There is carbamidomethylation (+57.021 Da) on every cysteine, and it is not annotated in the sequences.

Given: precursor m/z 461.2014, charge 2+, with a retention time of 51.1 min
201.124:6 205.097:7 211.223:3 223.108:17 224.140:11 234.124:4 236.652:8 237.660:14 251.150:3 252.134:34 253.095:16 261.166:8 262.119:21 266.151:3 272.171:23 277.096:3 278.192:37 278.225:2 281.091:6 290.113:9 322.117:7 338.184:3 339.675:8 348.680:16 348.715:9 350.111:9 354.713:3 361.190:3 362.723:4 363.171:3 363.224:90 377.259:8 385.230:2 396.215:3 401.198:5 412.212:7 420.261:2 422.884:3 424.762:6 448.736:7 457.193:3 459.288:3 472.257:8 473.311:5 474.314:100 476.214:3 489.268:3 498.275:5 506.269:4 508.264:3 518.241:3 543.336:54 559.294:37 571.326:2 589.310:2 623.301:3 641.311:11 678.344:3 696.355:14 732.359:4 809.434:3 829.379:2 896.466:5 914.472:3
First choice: S[Phospho]LS[Phospho]PVPR[Label:13C(6)], 99%
Mods: phosphorylation on S1, phosphorylation on S3 and a heavy SILAC label on R7; Calculated monoisotopic mass: 920.3865 Da; Backbone bonds with an ion: 4 of 6; Source protein: BCLAF1 and THRAP3 family member 3 (BCLAF3, A2AJT9); Protein's organism: Homo sapiens; Measured neutral mass: 920.388 Da; Stretches of unproven order: S1-L2, P6-R7
Identified fragments:
201.124 6 unknown
205.097 7 unknown
211.223 3 unknown
223.108 17 unknown
224.140 11 unknown
234.124 4 unknown
236.652 8 unknown
237.660 14 y4++
251.150 3 unknown
252.134 34 unknown
253.095 16 a2
261.166 8 y2-NH3
262.119 21 unknown
266.151 3 unknown
272.171 23 y5-H3PO4++
277.096 3 unknown
278.192 37 y2
278.225 2 unknown
281.091 6 b2
290.113 9 unknown
322.117 7 unknown
338.184 3 unknown
339.675 8 unknown
348.680 16 unknown
348.715 9 unknown
350.111 9 b3-H3PO4
354.713 3 unknown
361.190 3 unknown
362.723 4 unknown
363.171 3 unknown
363.224 90 unknown
377.259 8 y3
385.230 2 unknown
396.215 3 unknown
401.198 5 unknown
412.212 7 precursor-H3PO4++
420.261 2 unknown
422.884 3 unknown
424.762 6 unknown
448.736 7 unknown
457.193 3 unknown
459.288 3 unknown
472.257 8 unknown
473.311 5 unknown
474.314 100 y4
476.214 3 unknown
489.268 3 unknown
498.275 5 unknown
506.269 4 unknown
508.264 3 unknown
518.241 3 unknown
543.336 54 y5-H3PO4
559.294 37 unknown
571.326 2 unknown
589.310 2 unknown
623.301 3 y5-H2O
641.311 11 y5
678.344 3 unknown
696.355 14 unknown
732.359 4 unknown
809.434 3 unknown
829.379 2 unknown
896.466 5 unknown
914.472 3 unknown

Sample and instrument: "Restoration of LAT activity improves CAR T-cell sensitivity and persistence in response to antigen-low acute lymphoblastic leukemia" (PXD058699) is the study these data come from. Sample organism: Homo sapiens. Experimental condition: strain: Jurkat (CD22BBz CAR clone) co-incubated with NALM6; material: cells; time: 15 min co-incubation; extract: phosphopeptides (TiO2 and Fe-NTA enrichment); fraction: high pH fraction 6. Digestion enzyme: trypsin. Spectra were acquired by HCD fragmentation; the instrument was Q Exactive HF-X.